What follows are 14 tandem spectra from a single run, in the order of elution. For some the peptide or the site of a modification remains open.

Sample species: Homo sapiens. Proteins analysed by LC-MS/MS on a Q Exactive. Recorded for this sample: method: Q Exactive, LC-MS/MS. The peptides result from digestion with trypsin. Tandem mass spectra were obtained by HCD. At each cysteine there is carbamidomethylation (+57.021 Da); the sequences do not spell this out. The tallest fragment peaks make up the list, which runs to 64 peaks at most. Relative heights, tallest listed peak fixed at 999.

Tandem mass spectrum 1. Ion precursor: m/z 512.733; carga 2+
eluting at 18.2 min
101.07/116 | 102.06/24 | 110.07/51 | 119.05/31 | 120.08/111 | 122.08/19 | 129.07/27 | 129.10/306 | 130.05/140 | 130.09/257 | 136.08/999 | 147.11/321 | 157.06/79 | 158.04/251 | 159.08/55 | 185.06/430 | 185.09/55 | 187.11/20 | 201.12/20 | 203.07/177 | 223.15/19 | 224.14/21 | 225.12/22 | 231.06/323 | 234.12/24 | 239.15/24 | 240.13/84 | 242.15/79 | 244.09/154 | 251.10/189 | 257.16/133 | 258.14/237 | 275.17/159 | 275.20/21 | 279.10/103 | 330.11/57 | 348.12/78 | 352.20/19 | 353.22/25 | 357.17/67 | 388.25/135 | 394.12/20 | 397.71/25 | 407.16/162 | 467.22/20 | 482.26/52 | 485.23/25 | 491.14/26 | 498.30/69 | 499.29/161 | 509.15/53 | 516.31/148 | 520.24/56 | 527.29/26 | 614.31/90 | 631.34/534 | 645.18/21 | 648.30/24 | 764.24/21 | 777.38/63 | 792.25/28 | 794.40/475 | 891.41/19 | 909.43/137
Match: N[Deamidated]DYDQLQK 99%
Chemical formula: C43H65N11O18; Bond coverage: 7 of 7; From protein: Desmoplakin (DSP, P15924)
Labelled peaks: 101.07 is imm(Q), 129.10 is y1-H2O, 130.09 is y1-NH3, 136.08 is imm(Y), 147.11 is y1, 203.07 is a2, 231.06 is b2, 242.15 is internal-QL, 244.09 is internal-DQ, 251.10 is internal-DY-CO, 257.16 is y2-H2O, 258.14 is y2-NH3, 275.17 is y2, 279.10 is internal-DY, 357.17 is internal-DQL, 388.25 is y3, 394.12 is b3, 397.71 is y6(2+), 407.16 is internal-YDQ, 485.23 is internal-DQLQ, 491.14 is b4-H2O, 498.30 is y4-H2O, 499.29 is y4-NH3, 509.15 is b4, 516.31 is y4, 520.24 is internal-YDQL, 614.31 is y5-NH3, 631.34 is y5, 777.38 is y6-NH3, 794.40 is y6, 891.41 is y7-H2O, 909.43 is y7

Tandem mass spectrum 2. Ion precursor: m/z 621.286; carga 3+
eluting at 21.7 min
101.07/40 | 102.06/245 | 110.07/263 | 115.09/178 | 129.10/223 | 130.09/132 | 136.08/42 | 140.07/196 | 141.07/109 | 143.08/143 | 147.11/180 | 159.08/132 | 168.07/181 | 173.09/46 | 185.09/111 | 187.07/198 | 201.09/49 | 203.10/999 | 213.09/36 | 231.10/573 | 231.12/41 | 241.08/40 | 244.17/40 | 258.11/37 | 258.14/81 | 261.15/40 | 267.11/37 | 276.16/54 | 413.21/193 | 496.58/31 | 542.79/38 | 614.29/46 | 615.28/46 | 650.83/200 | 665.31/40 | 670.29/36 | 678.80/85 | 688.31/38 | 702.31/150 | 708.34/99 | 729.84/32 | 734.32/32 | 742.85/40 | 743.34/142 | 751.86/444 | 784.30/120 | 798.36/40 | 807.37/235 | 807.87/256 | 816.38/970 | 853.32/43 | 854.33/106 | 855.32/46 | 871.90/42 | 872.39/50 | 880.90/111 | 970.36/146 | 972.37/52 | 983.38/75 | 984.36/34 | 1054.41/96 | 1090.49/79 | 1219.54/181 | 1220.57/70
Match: TEESDTDRLLSSDHEK 99%
Chemical formula: C74H120N22O34; Bond coverage: 11 of 15; From protein: Growth hormone receptor (GHR, P10912)
Labelled peaks: 102.06 is imm(E), 110.07 is imm(H), 129.10 is y1-H2O, 130.09 is y1-NH3, 147.11 is y1, 203.10 is a2, 213.09 is b2-H2O, 231.10 is b2, 258.14 is y2-H2O, 267.11 is internal-HE, 276.16 is y2, 413.21 is y3, 542.79 is y9(2+), 615.28 is y5, 650.83 is y11(2+), 702.31 is y6, 708.34 is y12(2+), 742.85 is y13-H2O(2+), 743.34 is y13-NH3(2+), 751.86 is y13(2+), 798.36 is y7-NH3, 807.37 is y14-H2O(2+), 807.87 is y14-NH3(2+), 816.38 is y14(2+), 871.90 is y15-H2O(2+), 872.39 is y15-NH3(2+), 880.90 is y15(2+)

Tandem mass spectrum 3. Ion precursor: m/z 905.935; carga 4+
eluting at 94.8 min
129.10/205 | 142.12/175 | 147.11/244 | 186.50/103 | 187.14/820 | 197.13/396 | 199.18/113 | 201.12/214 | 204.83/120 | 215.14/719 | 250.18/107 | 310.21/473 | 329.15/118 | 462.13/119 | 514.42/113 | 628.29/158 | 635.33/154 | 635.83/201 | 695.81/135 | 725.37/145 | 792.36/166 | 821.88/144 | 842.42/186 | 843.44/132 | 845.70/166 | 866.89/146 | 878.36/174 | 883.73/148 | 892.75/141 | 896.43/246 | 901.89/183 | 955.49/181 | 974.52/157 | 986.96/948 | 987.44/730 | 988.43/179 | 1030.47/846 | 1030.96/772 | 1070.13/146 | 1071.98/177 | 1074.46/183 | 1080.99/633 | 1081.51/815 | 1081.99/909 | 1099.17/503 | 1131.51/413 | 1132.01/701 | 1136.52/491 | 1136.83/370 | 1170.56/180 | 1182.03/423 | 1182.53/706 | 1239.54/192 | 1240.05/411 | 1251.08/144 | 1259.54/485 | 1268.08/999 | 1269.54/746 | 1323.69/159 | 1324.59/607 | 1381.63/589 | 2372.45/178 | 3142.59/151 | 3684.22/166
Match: LTLSGSDSVILGDTTTSGASDEEDGQPRRAVDNEK 90%
Chemical formula: C146H242N44O63; Bond coverage: 12 of 34; From protein: Serine incorporator 3 (SERINC3, Q13530)
Labelled peaks: 129.10 is y1-H2O, 147.11 is y1, 187.14 is a2, 197.13 is b2-H2O, 201.12 is internal-LS, 215.14 is b2, 310.21 is b3-H2O, 635.33 is y11(2+), 635.83 is y11(2+)+i, 821.88 is y14(2+), 842.42 is b9-H2O, 845.70 is y24(3+), 955.49 is b10-H2O, 986.96 is y18(2+), 1030.47 is y19(2+), 1071.98 is y20-H2O(2+), 1080.99 is y20(2+), 1131.51 is y21(2+), 1132.01 is y21(2+)+i, 1182.03 is y22(2+), 1182.53 is y22(2+)+i, 1239.54 is y23(2+), 1240.05 is y23(2+)+i, 1259.54 is y24-NH3(2+), 1268.08 is y24(2+), 1324.59 is y25(2+)

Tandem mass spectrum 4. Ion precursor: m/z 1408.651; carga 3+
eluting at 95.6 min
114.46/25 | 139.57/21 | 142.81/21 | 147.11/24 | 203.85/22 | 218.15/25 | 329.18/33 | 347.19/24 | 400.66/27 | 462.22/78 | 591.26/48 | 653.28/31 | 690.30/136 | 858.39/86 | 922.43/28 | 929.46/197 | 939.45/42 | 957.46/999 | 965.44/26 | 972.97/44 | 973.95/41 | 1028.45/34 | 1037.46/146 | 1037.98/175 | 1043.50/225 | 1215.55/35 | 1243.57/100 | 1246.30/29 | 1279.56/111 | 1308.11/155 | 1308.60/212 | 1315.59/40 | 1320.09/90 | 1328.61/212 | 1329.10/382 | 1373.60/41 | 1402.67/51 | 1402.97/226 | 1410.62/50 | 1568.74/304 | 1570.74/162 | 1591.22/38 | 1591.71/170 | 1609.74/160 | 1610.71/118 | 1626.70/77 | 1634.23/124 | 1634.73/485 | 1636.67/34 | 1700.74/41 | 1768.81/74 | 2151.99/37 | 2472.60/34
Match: ERSTSEPAVPPEEAEPHTEPEEQVPVEAEPQNIEDEAK 90%
Chemical formula: C178H275N47O72; Bond coverage: 15 of 37; From protein: Aspartyl/asparaginyl beta-hydroxylase (ASPH, Q12797)
Labelled peaks: 147.11 is y1, 218.15 is y2, 329.18 is y3-H2O, 347.19 is y3, 462.22 is y4, 591.26 is y5, 690.30 is b6, 858.39 is b8, 922.43 is b17(2+), 939.45 is b9-H2O, 957.46 is b9, 972.97 is b18(2+), 1028.45 is b19-H2O(2+), 1037.46 is b19(2+), 1043.50 is y9, 1243.57 is y11, 1308.11 is y23(2+), 1320.09 is b24-NH3(2+), 1328.61 is b24(2+), 1329.10 is b24(2+)+i, 1402.67 is prec-H2O(3+), 1402.97 is prec-NH3(3+), 1568.74 is y14, 1591.22 is b29(2+), 1591.71 is b15-H2O, 1609.74 is b15, 1634.23 is y29(2+)

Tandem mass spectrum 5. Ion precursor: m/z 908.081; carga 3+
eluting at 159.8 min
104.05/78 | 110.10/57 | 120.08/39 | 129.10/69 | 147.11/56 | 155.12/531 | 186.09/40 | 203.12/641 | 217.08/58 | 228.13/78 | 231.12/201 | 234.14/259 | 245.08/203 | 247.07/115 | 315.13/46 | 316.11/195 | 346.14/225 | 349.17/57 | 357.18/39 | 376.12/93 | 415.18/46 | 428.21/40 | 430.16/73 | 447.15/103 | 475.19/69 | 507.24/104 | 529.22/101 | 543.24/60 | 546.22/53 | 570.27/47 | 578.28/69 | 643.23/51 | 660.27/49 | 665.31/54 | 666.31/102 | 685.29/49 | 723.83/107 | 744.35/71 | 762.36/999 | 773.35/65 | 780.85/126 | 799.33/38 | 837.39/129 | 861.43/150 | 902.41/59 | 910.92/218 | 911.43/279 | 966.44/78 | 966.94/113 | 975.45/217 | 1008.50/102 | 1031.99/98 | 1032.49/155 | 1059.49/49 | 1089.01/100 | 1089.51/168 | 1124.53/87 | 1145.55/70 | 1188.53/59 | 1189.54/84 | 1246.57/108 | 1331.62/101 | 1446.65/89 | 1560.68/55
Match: VMDEANLEFLNN[Deamidated]GEHFVPSAGTDSK 99%
Chemical formula: C117H176N30O43S; Bond coverage: 21 of 24; From protein: Solute carrier organic anion transporter family member 1B3 (SLCO1B3, Q9NPD5)
Labelled peaks: 104.05 is imm(M), 120.08 is imm(F), 129.10 is y1-H2O, 147.11 is y1, 186.09 is internal-AN, 203.12 is a2, 217.08 is internal-TD, 228.13 is internal-NL, 231.12 is b2, 234.14 is y2, 245.08 is internal-DE, 247.07 is internal-MD, 315.13 is internal-EAN, 316.11 is internal-DEA, 346.14 is b3, 349.17 is y3, 357.18 is internal-NLE, 376.12 is internal-MDE, 428.21 is internal-EANL, 430.16 is internal-DEAN, 475.19 is b4, 507.24 is y5, 529.22 is internal-PSAGTD, 546.22 is b5, 578.28 is y6, 643.23 is b6-NH3, 660.27 is b6, 665.31 is y7, 666.31 is y13(2+), 723.83 is y14(2+), 744.35 is y8-H2O, 762.36 is y8, 773.35 is b7, 780.85 is y15(2+), 837.39 is y16(2+), 861.43 is y9, 902.41 is prec-NH3(3+), 910.92 is y17(2+), 911.43 is y17(2+)+i, 966.44 is y18-H2O(2+), 966.94 is y18-NH3(2+), 975.45 is y18(2+), 1008.50 is y10, 1031.99 is y19(2+), 1032.49 is y19(2+)+i, 1089.01 is y20(2+), 1089.51 is y20(2+)+i, 1124.53 is y21(2+), 1145.55 is y11, 1246.57 is y23(2+), 1331.62 is y13, 1446.65 is y14, 1560.68 is y15

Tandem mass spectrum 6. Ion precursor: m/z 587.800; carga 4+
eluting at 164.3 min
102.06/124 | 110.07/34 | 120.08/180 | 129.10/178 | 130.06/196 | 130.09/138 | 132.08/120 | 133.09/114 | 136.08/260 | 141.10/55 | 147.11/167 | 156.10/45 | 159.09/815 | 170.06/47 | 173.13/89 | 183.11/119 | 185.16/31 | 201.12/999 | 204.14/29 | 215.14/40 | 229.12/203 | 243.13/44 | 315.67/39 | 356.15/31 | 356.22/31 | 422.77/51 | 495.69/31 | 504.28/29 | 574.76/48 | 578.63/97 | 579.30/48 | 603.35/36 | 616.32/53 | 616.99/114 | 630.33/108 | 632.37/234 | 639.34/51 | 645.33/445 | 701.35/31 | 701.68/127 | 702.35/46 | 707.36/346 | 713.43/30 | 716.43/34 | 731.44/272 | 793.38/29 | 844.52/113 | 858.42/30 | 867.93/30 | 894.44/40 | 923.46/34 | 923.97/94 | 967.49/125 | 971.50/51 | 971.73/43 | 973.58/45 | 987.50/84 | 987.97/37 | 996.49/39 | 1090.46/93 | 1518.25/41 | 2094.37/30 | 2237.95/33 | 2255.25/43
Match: DLWSLGREN[Deamidated]SSEELVSRLEK 90%
Chemical formula: C100H162N28O37; Bond coverage: 9 of 19; From protein: ATP-binding cassette sub-family C member 6 (ABCC6, O95255)
Labelled peaks: 102.06 is imm(E), 129.10 is y1-H2O, 130.09 is y1-NH3, 147.11 is y1, 159.09 is imm(W), 201.12 is a2, 215.14 is internal-EL-CO, 229.12 is b2, 243.13 is internal-EL, 422.77 is y7(2+), 578.63 is y15(3+), 616.32 is y16(3+), 630.33 is y11-NH3(2+), 632.37 is y5, 645.33 is y17(3+), 707.36 is y18(3+), 713.43 is y6-H2O, 731.44 is y6, 844.52 is y7, 858.42 is y15-H2O(2+), 923.97 is y16(2+), 967.49 is y17(2+), 973.58 is y8

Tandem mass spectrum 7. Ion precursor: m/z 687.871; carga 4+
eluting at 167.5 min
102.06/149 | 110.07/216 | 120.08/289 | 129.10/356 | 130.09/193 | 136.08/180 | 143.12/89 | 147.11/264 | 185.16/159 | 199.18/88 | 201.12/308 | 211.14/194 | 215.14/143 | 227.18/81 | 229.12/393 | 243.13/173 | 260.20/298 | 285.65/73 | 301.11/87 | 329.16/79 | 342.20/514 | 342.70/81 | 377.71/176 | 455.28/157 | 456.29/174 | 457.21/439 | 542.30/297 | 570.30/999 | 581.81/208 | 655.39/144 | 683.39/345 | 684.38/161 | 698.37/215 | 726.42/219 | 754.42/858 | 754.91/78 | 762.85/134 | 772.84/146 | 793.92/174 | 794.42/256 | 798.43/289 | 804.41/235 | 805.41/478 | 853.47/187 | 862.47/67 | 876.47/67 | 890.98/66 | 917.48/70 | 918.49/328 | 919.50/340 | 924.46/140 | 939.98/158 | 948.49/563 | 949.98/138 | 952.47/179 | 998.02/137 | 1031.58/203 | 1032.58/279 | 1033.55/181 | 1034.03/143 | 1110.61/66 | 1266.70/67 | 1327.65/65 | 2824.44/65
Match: RGDQIIAVN[Deamidated]GQSLEGVTHEEAVAILK 99%
Chemical formula: C118H198N34O41; Bond coverage: 15 of 25; From protein: Multiple PDZ domain protein (MPDZ, O75970)
Labelled peaks: 102.06 is imm(E), 110.07 is imm(H), 129.10 is y1-H2O, 130.09 is y1-NH3, 147.11 is y1, 199.18 is internal-II-CO, 201.12 is internal-SL, 215.14 is internal-LE-CO, 227.18 is internal-II, 243.13 is internal-LE, 260.20 is y2, 285.65 is b5(2+), 301.11 is internal-GDQ, 329.16 is b3, 342.20 is b6(2+), 377.71 is b7(2+), 457.21 is b4, 542.30 is a5, 570.30 is b5, 655.39 is a6, 683.39 is b6, 698.37 is y13(2+), 726.42 is a7, 754.42 is b7, 754.91 is y14(2+), 798.43 is y15(2+), 853.47 is y16-H2O(2+), 862.47 is y16(2+), 890.98 is y17(2+), 939.98 is y18-NH3(2+), 948.49 is y18(2+), 998.02 is y19(2+), 1033.55 is y20(2+), 1110.61 is y10, 1266.70 is y12

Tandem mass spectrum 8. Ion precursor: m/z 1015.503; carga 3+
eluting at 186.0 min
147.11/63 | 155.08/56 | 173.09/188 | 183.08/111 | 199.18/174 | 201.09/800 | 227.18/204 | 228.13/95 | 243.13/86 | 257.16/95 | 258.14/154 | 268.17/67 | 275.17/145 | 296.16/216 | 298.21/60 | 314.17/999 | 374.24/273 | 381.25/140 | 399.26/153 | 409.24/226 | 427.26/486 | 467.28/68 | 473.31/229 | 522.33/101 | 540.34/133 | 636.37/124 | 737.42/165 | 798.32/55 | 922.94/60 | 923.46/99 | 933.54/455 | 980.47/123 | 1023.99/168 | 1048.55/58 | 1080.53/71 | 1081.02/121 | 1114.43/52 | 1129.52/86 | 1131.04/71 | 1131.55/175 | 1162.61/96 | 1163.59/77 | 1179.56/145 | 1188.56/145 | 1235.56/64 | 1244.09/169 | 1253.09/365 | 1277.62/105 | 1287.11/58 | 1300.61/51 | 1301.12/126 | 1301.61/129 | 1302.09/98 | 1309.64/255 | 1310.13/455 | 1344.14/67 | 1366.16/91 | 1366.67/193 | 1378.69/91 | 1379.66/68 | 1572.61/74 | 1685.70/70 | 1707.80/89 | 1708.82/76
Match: EALLIEDTLSN[Deamidated]HTDLTDNDPVTYVVQK 60% or EALLIEDTLSNHTDLTDN[Deamidated]DPVTYVVQK 40%
The site of the modification is ambiguous.
From protein: ATP-binding cassette sub-family C member 3 (ABCC3, O15438)
Labelled peaks, taking the likeliest candidate: 147.11 is y1, 173.09 is a2, 183.08 is b2-H2O, 199.18 is internal-LL-CO, 201.09 is b2, 227.18 is internal-LL, 228.13 is internal-VQ, 243.13 is internal-IE, 257.16 is y2-H2O, 258.14 is y2-NH3, 275.17 is y2, 296.16 is b3-H2O, 298.21 is internal-ALL, 314.17 is b3, 374.24 is y3, 399.26 is a4, 409.24 is b4-H2O, 427.26 is b4, 467.28 is y8(2+), 473.31 is y4, 522.33 is b5-H2O, 540.34 is b5, 636.37 is y5, 737.42 is y6, 922.94 is y16(2+), 933.54 is y8, 980.47 is y17(2+), 1023.99 is y18(2+), 1048.55 is y9, 1080.53 is y19(2+), 1131.04 is y20(2+), 1162.61 is y10, 1179.56 is y21-H2O(2+), 1188.56 is y21(2+), 1244.09 is y22-H2O(2+), 1253.09 is y22(2+), 1277.62 is y11, 1300.61 is y23-H2O(2+), 1301.12 is y23-NH3(2+), 1309.64 is y23(2+), 1310.13 is y23(2+)+i, 1366.16 is y24(2+), 1366.67 is y24(2+)+i, 1378.69 is y12

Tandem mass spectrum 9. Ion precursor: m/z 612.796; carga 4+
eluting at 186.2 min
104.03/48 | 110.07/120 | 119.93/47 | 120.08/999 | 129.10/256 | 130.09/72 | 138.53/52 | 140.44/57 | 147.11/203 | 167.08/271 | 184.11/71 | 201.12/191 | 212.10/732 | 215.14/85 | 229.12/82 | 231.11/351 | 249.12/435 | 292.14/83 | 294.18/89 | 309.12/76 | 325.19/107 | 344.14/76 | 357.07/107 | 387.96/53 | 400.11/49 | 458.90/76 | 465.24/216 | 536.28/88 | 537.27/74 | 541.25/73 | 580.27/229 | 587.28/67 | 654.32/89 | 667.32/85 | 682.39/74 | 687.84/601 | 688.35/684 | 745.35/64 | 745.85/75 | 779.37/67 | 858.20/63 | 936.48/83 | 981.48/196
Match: EFPNPNIFDPGHFLDKN[Deamidated]GNFK 90%
Chemical formula: C114H158N28O33; Bond coverage: 8 of 20; From protein: Cytochrome P450 2C8 (CYP2C8, P10632)
Labelled peaks: 110.07 is imm(H), 120.08 is imm(F), 129.10 is y1-H2O, 130.09 is y1-NH3, 147.11 is y1, 184.11 is internal-PN-CO, 201.12 is internal-LD-CO, 212.10 is internal-PN, 229.12 is internal-LD, 249.12 is a2, 292.14 is internal-PGH, 294.18 is y2, 325.19 is internal-PNI, 458.90 is y12(3+), 465.24 is y4, 536.28 is internal-PNPNI, 580.27 is y5, 587.28 is internal-PNIFD, 654.32 is y17(3+), 667.32 is internal-PGHFLD, 687.84 is y12(2+), 688.35 is y12(2+)+i, 745.35 is y13(2+), 745.85 is y13(2+)+i, 936.48 is y8

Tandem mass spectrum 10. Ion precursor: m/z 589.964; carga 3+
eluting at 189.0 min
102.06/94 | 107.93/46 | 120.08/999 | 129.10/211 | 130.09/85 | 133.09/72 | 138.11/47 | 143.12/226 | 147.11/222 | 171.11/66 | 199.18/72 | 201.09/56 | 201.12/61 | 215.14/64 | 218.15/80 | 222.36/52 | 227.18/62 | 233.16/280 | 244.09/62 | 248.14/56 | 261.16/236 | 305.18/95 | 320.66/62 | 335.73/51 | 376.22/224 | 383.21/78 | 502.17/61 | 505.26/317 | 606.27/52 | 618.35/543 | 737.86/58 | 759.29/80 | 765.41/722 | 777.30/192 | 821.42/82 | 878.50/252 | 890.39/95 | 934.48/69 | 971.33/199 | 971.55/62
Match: QFAEEN[Deamidated]GLLFLEASAK 80% or Q[Deamidated]FAEENGLLFLEASAK 15%
The site of the modification is ambiguous.
From protein: Ras-related protein Rab-14 (RAB14, P61106)
Labelled peaks, taking the likeliest candidate: 102.06 is imm(E), 120.08 is imm(F), 129.10 is y1-H2O, 130.09 is y1-NH3, 143.12 is internal-GL-CO, 147.11 is y1, 171.11 is internal-GL, 199.18 is internal-LL-CO, 201.09 is internal-AE, 201.12 is y2-NH3, 218.15 is y2, 227.18 is internal-LL, 233.16 is internal-LF-CO, 248.14 is a2, 261.16 is internal-LF, 305.18 is y3, 376.22 is y4, 383.21 is y7(2+), 505.26 is y5, 618.35 is y6, 759.29 is b7-H2O, 765.41 is y7, 777.30 is b7, 878.50 is y8, 890.39 is b8

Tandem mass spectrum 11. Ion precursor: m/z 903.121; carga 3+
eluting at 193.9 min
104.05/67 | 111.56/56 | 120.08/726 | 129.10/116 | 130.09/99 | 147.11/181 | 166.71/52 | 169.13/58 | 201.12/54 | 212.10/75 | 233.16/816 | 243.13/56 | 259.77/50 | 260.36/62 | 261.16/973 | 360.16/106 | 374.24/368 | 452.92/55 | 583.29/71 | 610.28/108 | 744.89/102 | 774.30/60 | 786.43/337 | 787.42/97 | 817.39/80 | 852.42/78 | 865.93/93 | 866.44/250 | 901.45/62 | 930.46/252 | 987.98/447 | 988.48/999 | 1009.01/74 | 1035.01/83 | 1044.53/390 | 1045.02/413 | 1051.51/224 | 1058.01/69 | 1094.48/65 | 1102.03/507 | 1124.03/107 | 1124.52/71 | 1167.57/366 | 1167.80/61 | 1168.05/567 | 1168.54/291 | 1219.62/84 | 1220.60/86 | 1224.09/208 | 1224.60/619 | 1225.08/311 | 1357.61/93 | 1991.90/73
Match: IFLMDLN[Deamidated]EQNPRAQALEISGGFDK 40% or IFLMDLNEQN[Deamidated]PRAQALEISGGFDK 25% or IFLMDLNEQ[Deamidated]NPRAQALEISGGFDK 20%
The site of the modification is ambiguous.
From protein: Serum paraoxonase/lactonase 3 (PON3, Q15166)
Labelled peaks, taking the likeliest candidate: 104.05 is imm(M), 120.08 is imm(F), 129.10 is y1-H2O, 130.09 is y1-NH3, 147.11 is y1, 201.12 is internal-IS, 212.10 is internal-NP, 233.16 is a2, 243.13 is internal-LE, 261.16 is b2, 360.16 is internal-LMD, 374.24 is b3, 610.28 is y6, 744.89 is y14(2+), 852.42 is y8, 865.93 is y16(2+), 930.46 is y17(2+), 987.98 is y18(2+), 988.48 is y18(2+)+i, 1044.53 is y19(2+), 1102.03 is y20(2+), 1167.57 is y21(2+), 1224.09 is y22(2+)

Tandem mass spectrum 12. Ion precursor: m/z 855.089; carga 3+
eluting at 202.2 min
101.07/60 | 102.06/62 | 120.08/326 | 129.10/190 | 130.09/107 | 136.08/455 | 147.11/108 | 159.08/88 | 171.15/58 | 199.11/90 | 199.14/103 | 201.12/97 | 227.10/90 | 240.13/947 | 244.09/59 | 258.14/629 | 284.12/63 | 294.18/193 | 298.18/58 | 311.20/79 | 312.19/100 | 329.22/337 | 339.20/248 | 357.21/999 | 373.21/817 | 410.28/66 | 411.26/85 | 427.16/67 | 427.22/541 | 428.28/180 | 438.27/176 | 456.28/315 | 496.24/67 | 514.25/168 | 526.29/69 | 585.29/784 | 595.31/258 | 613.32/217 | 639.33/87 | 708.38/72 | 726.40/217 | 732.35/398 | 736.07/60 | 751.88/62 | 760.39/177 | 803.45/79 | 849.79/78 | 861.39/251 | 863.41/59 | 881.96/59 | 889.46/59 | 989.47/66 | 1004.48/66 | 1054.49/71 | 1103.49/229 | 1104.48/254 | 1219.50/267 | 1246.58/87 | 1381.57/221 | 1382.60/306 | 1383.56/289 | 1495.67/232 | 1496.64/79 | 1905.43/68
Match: GTVVVPTLDSVLYDN[Deamidated]QEFPDPEK 90% or GTVVVPTLDSVLYDNQ[Deamidated]EFPDPEK 5%
The site of the modification is ambiguous.
Chemical formula: C115H175N25O41; Bond coverage: 14 of 22; From protein: Cytochrome P450 2E1 (CYP2E1, P05181)
Labelled peaks, taking the likeliest candidate: 101.07 is imm(Q), 102.06 is imm(E), 120.08 is imm(F), 129.10 is y1-H2O, 130.09 is y1-NH3, 136.08 is imm(Y), 147.11 is y1, 159.08 is b2, 171.15 is internal-VV-CO, 199.11 is internal-PT, 199.14 is internal-VV, 201.12 is internal-TV, 227.10 is internal-PE, 240.13 is b3-H2O, 244.09 is internal-N[Deamidated]Q, 258.14 is b3, 294.18 is internal-PTL-H2O, 298.18 is internal-VPT, 312.19 is internal-PTL, 329.22 is a4, 339.20 is b4-H2O, 357.21 is b4, 373.21 is y3, 411.26 is internal-VPTL, 427.22 is internal-PTLD, 438.27 is b5-H2O, 456.28 is b5, 514.25 is internal-PTLDS, 585.29 is y5, 613.32 is internal-PTLDSV, 732.35 is y6, 861.39 is y7, 989.47 is y8, 1054.49 is y18(2+), 1104.48 is y9, 1219.50 is y10, 1382.60 is y11, 1495.67 is y12

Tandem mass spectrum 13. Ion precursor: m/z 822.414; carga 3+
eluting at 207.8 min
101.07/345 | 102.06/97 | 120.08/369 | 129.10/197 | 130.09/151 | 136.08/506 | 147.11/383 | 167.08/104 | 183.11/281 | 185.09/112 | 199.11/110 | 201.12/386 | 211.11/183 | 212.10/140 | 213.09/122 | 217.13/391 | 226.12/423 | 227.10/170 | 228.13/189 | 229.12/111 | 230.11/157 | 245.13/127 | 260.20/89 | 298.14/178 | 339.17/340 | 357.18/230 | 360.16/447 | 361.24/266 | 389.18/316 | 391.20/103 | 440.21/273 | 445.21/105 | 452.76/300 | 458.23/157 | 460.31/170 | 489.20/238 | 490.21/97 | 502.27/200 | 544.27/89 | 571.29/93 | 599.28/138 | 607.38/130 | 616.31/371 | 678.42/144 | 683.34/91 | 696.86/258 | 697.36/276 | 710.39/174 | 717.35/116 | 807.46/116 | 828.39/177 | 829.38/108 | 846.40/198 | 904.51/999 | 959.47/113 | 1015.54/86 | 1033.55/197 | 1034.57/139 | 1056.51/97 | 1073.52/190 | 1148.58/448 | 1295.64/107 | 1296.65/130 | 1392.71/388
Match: EVQTPQYLNPFDEPEAFVTIK 99%
Chemical formula: C114H169N25O36; Bond coverage: 18 of 20; From protein: EH domain-binding protein 1 (EHBP1, Q8NDI1)
Labelled peaks: 101.07 is imm(Q), 102.06 is a1, 120.08 is imm(F), 129.10 is y1-H2O, 130.09 is y1-NH3, 136.08 is imm(Y), 147.11 is y1, 199.11 is internal-TP, 201.12 is a2, 211.11 is b2-H2O, 212.10 is internal-NP, 217.13 is internal-PF-CO, 226.12 is internal-PQ, 227.10 is internal-EP, 228.13 is internal-VQ, 229.12 is b2, 230.11 is internal-QT, 245.13 is internal-PF, 260.20 is y2, 298.14 is internal-PEA, 339.17 is b3-H2O, 357.18 is b3, 360.16 is internal-PFD, 361.24 is y3, 389.18 is internal-PQY, 391.20 is internal-YLN, 440.21 is b4-H2O, 445.21 is internal-PEAF, 452.76 is y8(2+), 458.23 is b4, 460.31 is y4, 489.20 is internal-PFDE, 502.27 is internal-PQYL, 544.27 is internal-PEAFV, 607.38 is y5, 616.31 is internal-PQYLN, 678.42 is y6, 683.34 is b6, 696.86 is y12(2+), 697.36 is y12(2+)+i, 807.46 is y7, 828.39 is b7-H2O, 829.38 is b7-NH3, 846.40 is b7, 904.51 is y8, 959.47 is b8, 1015.54 is y9-H2O, 1033.55 is y9, 1056.51 is b9-NH3, 1073.52 is b9, 1148.58 is y10, 1295.64 is y11, 1392.71 is y12

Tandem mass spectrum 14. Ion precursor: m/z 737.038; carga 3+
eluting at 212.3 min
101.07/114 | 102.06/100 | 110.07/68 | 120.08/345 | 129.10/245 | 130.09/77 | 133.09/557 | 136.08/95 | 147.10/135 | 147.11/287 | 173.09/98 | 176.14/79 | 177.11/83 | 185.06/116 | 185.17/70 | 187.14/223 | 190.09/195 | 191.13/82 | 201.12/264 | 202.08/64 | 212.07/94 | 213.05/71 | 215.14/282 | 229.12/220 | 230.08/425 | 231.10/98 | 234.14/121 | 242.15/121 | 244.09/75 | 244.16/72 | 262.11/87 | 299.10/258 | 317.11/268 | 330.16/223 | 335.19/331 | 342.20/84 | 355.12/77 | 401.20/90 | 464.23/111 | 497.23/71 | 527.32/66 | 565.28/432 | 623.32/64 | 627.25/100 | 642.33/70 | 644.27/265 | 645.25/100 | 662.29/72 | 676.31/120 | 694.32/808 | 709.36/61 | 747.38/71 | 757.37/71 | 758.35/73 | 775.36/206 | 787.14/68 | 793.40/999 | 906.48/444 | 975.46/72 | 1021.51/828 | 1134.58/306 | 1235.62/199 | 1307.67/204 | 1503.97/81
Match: DNSMTLLQATLDIVETETSK 99%
Chemical formula: C92H157N23O37S; Bond coverage: 15 of 19; From protein: 24-hydroxycholesterol 7-alpha-hydroxylase (CYP39A1, Q9NYL5)
Labelled peaks: 101.07 is imm(Q), 102.06 is imm(E), 129.10 is y1-H2O, 130.09 is y1-NH3, 147.11 is y1, 173.09 is internal-AT, 187.14 is internal-TL-CO, 201.12 is internal-LD-CO, 202.08 is a2, 212.07 is b2-H2O, 213.05 is b2-NH3, 215.14 is internal-TL, 229.12 is internal-LD, 230.08 is b2, 231.10 is internal-ET, 234.14 is y2, 242.15 is internal-LQ, 299.10 is b3-H2O, 317.11 is b3, 330.16 is internal-TLD, 335.19 is y3, 342.20 is internal-LDI, 401.20 is internal-ATLD, 464.23 is y4, 565.28 is y5, 644.27 is b6-H2O, 645.25 is b6-NH3, 662.29 is b6, 676.31 is y6-H2O, 694.32 is y6, 709.36 is y13-NH3(2+), 758.35 is b7-NH3, 775.36 is b7, 793.40 is y7, 906.48 is y8, 1021.51 is y9, 1134.58 is y10, 1235.62 is y11